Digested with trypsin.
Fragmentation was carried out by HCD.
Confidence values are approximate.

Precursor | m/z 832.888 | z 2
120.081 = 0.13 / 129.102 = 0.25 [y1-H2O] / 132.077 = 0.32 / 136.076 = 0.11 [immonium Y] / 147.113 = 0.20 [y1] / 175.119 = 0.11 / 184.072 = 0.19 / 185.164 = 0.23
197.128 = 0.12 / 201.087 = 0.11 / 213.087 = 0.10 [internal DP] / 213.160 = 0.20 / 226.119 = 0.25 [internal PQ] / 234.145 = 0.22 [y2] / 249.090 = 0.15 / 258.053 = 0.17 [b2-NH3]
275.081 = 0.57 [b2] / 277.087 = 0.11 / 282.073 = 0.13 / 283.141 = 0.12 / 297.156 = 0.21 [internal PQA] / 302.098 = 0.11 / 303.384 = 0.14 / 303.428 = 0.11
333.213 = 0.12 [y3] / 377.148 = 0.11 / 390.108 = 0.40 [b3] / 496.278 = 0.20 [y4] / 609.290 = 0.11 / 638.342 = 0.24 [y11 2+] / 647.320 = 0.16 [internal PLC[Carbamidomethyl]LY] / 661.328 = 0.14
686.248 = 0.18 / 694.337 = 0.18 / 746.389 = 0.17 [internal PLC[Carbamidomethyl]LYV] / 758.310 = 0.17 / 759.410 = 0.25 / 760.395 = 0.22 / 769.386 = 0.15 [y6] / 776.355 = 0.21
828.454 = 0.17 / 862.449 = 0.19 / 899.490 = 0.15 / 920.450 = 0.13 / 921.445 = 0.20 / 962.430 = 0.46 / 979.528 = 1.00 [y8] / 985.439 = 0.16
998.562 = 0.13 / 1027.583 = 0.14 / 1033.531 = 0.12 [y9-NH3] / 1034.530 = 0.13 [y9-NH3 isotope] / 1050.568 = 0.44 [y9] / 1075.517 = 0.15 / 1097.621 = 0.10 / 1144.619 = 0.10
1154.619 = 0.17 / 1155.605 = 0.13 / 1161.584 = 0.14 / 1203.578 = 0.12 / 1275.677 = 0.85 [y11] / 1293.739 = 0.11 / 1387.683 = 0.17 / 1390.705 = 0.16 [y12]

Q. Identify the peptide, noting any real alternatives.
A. NC[Carbamidomethyl]DPQAPLC[Carbamidomethyl]LYVSK (highly likely, 90%)